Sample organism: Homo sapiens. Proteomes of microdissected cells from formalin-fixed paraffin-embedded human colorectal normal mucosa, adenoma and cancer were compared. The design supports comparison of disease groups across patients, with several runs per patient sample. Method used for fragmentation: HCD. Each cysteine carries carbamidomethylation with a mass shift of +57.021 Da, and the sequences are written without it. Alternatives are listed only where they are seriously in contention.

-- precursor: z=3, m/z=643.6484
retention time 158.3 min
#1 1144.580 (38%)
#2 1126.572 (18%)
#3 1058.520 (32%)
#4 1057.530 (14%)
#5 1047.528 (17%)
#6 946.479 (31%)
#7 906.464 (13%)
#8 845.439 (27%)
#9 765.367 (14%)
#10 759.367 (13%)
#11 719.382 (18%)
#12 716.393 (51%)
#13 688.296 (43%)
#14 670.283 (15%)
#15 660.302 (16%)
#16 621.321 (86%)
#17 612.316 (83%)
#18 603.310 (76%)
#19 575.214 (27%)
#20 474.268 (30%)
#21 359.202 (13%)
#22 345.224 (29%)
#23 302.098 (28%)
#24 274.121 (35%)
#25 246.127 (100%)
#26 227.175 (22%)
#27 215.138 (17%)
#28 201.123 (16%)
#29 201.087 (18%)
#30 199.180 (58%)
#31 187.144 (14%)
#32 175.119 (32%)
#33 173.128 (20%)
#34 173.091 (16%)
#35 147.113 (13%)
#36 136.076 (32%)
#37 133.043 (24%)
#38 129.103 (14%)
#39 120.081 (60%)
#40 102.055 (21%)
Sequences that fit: {"CLGEDLPPTTELEEGLR": "99%"}
Modifications: only the fixed ones
Monoisotopic mass: 1927.9197 Da
Precursor error: +1.9 ppm
Matched intensity: 66%
Cleavages seen: 12 of 16
Protein: Ras GTPase-activating-like protein IQGAP1 (IQGAP1, P46940)
Residues the ladder does not order: C1-L2, G3-D5, G15-L16
Peak identities:
* 175.12 = y1+
* 345.22 = y3+
* 474.27 = y4+
* 603.31 = y5+
* 716.39 = y6+
* 845.44 = y7+
* 946.48 = y8+
* 1047.53 = y9+
* 1144.58 = y10+
* 621.32 = y11++
* 274.12 = b2+
* 575.21 = b5+
* 688.30 = b6+
* 1126.57 = y10-H2O+
* 612.32 = y11-H2O++
* 670.28 = b6-H2O+
* 133.04 = a1+
* 246.13 = a2+
* 660.30 = a6+
* 302.10 = internal-GED
* 102.06 = imm E